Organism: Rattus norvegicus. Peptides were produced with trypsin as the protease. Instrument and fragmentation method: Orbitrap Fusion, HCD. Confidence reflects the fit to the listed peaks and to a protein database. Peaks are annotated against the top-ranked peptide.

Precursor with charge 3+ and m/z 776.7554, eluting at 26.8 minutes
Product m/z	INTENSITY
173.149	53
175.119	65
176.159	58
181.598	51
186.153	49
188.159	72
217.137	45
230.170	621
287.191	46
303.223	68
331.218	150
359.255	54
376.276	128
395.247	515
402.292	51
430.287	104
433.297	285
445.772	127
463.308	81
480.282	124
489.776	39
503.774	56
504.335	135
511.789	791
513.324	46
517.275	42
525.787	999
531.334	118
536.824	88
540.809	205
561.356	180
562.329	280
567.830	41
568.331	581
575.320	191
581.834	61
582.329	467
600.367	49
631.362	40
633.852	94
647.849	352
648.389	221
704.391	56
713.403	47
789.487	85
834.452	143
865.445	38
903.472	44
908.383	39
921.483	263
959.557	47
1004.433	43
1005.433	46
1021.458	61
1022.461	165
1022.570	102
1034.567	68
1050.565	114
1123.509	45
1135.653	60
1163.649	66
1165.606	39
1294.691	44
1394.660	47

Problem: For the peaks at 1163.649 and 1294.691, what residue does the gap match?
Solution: Subtraction gives 131.042, which matches the residue mass of methionine (M) (131.040).

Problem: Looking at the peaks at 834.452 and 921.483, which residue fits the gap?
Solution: Measured gap 87.031 versus residue mass 87.032: a match to serine (S).

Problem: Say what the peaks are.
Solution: y1 (376.276), y2 (433.297), y3 (504.335), y4 (561.356), y5 (648.389), y7 (834.452), y8 (921.483), y9 (1034.567), y10 (1165.606), b3 (789.487), b3 2+ (395.247), b4 2+ (445.772), b5 (1050.565), b5 2+ (525.787), b6 (1163.649), b6 2+ (582.329), b7 (1294.691), b7 2+ (647.849), b8 2+ (704.391), y5-NH3 (631.362), y8-H2O (903.472), b5-NH3 2+ (517.275), a5 (1022.570), a6 (1135.653), intact tag (230.170)

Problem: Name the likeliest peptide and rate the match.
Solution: (+229.16)-SK(+229.16)DTC(+57.02)IMISGESGAGK(+229.16)
Chance of being right: 99%

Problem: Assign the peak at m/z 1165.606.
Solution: The peak at m/z 1165.606 belongs to y10, i.e. the last 10 residues (MISGESGAGK), charge 1+.

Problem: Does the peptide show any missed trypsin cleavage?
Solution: Yes, 1; the enzyme did not cut after K2.